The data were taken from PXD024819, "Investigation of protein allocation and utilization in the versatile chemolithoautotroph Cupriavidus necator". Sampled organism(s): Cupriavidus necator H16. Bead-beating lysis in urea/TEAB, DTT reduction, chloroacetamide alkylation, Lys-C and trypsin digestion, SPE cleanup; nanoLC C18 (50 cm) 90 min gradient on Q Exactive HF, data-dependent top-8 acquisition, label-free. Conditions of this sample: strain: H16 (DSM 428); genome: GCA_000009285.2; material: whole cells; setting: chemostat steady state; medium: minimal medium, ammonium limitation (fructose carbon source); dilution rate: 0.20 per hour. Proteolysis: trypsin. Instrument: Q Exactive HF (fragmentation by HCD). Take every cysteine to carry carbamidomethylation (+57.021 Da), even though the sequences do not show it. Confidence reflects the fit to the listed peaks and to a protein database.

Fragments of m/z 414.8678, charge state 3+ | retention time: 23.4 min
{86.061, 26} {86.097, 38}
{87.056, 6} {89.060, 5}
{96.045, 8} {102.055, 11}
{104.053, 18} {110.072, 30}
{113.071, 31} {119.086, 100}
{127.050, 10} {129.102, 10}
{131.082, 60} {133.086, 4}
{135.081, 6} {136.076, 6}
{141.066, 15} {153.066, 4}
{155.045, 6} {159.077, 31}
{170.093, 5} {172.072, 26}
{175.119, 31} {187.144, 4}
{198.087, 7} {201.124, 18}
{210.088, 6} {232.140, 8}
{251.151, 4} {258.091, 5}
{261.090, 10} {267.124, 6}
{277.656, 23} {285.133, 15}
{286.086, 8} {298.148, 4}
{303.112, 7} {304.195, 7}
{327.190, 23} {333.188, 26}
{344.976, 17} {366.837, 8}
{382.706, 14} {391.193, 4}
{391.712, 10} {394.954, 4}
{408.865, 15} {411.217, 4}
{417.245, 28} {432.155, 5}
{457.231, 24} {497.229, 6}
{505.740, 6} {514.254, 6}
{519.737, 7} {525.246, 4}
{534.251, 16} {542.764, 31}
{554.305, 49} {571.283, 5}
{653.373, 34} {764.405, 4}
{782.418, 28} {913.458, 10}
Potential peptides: {"GTGNMEVHLER": "99%"}
PTMs: none; Molecular formula: C50H83N17O18S; Calculated monoisotopic mass: 1241.5823 Da; Precursor mass error: -0.6 ppm; From protein: Transcription termination factor Rho (rho, A0AAE5ZEC5); Position in protein: 337-347; Neutral mass: 1241.582 Da
Peak identities: 86.097 -> immonium L/I; 87.056 -> immonium N; 102.055 -> immonium E; 104.053 -> immonium M; 110.072 -> immonium H; 131.082 -> a2; 141.066 -> b2-H2O; 159.077 -> b2; 172.072 -> int(GN); 175.119 -> y1; 198.087 -> b3-H2O; 251.151 -> int(HL); 261.090 -> int(ME); 277.656 -> y4 2+; 303.112 -> int(GNM); 327.190 -> y5 2+; 382.706 -> y6-H2O 2+; 391.712 -> y6 2+; 408.865 -> precursor-H2O 3+; 417.245 -> y3; 432.155 -> int(GNME); 457.231 -> y7 2+; 505.740 -> y8-NH3 2+; 514.254 -> y8 2+; 534.251 -> y9-NH3 2+; 542.764 -> y9 2+; 554.305 -> y4; 653.373 -> y5; 764.405 -> y6-H2O; 782.418 -> y6; 913.458 -> y7